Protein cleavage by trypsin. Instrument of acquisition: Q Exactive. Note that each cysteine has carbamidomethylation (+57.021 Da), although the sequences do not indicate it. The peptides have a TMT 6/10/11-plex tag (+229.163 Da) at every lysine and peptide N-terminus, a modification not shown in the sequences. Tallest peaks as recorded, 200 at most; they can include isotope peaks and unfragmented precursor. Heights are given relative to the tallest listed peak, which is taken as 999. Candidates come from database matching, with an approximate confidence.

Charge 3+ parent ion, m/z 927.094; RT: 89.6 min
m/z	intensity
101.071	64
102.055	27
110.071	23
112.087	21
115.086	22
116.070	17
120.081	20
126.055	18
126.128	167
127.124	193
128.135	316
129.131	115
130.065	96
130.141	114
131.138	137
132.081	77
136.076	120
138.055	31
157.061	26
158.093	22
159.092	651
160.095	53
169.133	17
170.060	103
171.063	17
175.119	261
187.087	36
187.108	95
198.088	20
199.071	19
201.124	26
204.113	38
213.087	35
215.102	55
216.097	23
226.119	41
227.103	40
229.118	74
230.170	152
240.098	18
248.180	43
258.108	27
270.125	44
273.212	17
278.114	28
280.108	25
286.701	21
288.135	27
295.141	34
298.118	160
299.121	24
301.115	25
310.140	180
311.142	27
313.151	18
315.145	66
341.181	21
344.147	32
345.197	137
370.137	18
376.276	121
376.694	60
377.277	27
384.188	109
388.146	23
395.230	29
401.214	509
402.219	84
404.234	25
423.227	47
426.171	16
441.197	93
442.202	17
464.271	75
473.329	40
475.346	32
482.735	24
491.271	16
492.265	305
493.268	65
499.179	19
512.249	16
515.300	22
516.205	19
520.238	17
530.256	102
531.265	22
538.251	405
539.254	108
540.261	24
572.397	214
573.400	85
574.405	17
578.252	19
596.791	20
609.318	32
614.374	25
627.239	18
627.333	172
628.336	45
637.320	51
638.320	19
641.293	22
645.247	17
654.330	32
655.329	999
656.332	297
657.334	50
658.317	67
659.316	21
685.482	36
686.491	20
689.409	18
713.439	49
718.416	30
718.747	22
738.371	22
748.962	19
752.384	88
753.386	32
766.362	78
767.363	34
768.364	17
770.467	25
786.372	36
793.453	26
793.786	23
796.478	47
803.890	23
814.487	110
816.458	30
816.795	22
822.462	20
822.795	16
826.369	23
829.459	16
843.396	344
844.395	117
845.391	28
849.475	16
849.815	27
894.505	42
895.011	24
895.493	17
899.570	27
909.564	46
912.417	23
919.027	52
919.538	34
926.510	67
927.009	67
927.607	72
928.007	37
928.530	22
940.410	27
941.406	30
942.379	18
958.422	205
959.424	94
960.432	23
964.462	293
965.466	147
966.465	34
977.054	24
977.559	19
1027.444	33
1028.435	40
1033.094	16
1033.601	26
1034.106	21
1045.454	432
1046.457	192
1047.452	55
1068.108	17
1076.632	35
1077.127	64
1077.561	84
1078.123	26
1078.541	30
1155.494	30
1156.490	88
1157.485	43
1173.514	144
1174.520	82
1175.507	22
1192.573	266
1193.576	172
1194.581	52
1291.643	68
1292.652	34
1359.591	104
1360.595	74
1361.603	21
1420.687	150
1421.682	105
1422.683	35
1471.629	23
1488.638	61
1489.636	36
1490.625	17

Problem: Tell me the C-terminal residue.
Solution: Arginine (R)

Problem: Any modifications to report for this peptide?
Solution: Yes. Modification list: deamidation on N14.

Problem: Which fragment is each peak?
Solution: imm. Q 101.071, imm. E 102.055, imm. R-NH3 112.087, imm. F 120.081, reporter ion 126.128, reporter ion 127.124, reporter ion 128.135, reporter ion 129.131, reporter ion 130.141, reporter ion 131.138, imm. Y 136.076, y1-NH3 158.093, imm. W 159.092, imm. W iso1 160.095, y1 175.119, int(DV-CO) 187.108, int(QS-H2O) 198.088, int(DI-CO) 201.124, int(PD) 213.087, int(DV) 215.102, int(QS) 216.097, int(EP) 227.103, int(DI) 229.118, tag ion 230.170, int(QE-H2O) 240.098, int(QE) 258.108, int(N[Deamidated]GQ) 301.115, int(PPD) 310.140, int(PPD) iso1 311.142, int(WQ) 315.145, int(DID) 344.147, b1 345.197, y3-NH3 384.188, int(QSN[Deamidated]G) 388.146, y3 401.214, y3 iso1 402.219, int(PPDI) 423.227, int(PDID) 441.197, int(PDID) iso1 442.202, a2 464.271, b2 492.265, b2 iso1 493.268, y4-H2O 512.249, y4 530.256, y4 iso1 531.265, int(PPDID) 538.251, int(PPDID) iso1 539.254, int(PPDID) iso2 540.261, y10-H2O 2+ 578.252, a3 627.333, a3 iso1 628.336, b3-H2O 637.320, b3-H2O iso1 638.320, y5-NH3 641.293, b3 655.329, b3 iso1 656.332, b3 iso2 657.334, y5 658.317, y5 iso1 659.316, b4 752.384, b4 iso1 753.386, y6 786.372, y7-NH3 826.369, y7 843.396, y7 iso1 844.395, y7 iso2 845.391, y8-H2O 940.410, y8-H2O iso1 941.406, y8 958.422, y8 iso1 959.424, y8 iso2 960.432, b6 964.462, b6 iso1 965.466, b6 iso2 966.465, y9-H2O 1027.444, y9-NH3 1028.435, y9 1045.454, y9 iso1 1046.457, y9 iso2 1047.452, y10-H2O 1155.494, y10-NH3 1156.490, y10-NH3 iso1 1157.485, y10 1173.514, y10 iso1 1174.520, b8 1192.573, b8 iso1 1193.576, b8 iso2 1194.581, b9 1291.643, b9 iso1 1292.652, y11 1359.591, y11 iso1 1360.595, y11 iso2 1361.603, b10 1420.687, b10 iso1 1421.682, b10 iso2 1422.683, y12 1488.638, y12 iso1 1489.636

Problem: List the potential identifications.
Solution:
#1 DFYPPDIDVEWQSN[Deamidated]GQQEPER (confidence 99%)

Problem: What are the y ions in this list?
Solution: y1, y3, y4, y5, y6, y7, y8, y9, y10, y11 and y12.

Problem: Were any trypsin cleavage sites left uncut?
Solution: Missed cleavages: none.